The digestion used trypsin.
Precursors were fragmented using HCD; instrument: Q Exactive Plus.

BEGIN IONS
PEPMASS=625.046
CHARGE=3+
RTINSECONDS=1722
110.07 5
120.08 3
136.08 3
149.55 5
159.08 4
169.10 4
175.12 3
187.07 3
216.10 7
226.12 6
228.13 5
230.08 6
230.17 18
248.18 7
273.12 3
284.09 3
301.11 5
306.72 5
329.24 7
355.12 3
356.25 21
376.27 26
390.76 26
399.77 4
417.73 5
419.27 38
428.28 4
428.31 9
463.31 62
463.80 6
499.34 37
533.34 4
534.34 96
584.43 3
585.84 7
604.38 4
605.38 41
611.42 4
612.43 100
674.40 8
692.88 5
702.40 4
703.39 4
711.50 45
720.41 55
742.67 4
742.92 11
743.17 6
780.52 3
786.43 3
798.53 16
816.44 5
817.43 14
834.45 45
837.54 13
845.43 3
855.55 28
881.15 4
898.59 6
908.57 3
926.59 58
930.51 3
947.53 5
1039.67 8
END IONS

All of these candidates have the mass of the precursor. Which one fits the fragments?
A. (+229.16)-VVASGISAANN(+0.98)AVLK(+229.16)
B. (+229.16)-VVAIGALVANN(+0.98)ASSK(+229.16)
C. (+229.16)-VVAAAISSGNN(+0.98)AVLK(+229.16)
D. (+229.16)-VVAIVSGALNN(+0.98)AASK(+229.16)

The answer is (+229.16)-VVAIVSGALNN(+0.98)AASK(+229.16), option D. Matched b and y ion counts: 4 for A, 6 for B, 4 for C and 17 for D.

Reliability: 0.99
Marked peaks:
m/z 612.43: b4
m/z 534.34: y3
m/z 463.31: y2
m/z 926.59: b8
m/z 720.41: y5
m/z 834.45: y6
m/z 711.50: b5
m/z 605.38: y4
m/z 499.34: b3
m/z 855.55: b7
m/z 376.27: y1
m/z 230.17: whole tag
m/z 798.53: b6
m/z 817.43: y6-NH3
m/z 837.54: b7-H2O
m/z 428.31: b2
m/z 1039.67: b9
m/z 216.10: internal SGA
m/z 329.24: b1
m/z 230.08: internal NN(+0.98)
m/z 898.59: a8
m/z 228.13: internal LN
m/z 947.53: y7
m/z 816.44: y6-H2O
m/z 301.11: internal NN(+0.98)A
m/z 417.73: y6++
m/z 703.39: y5-NH3
m/z 702.40: y5-H2O
m/z 159.08: internal AS
m/z 584.43: a4
m/z 930.51: y7-NH3
m/z 780.52: b6-H2O
m/z 187.07: internal N(+0.98)A
m/z 908.57: b8-H2O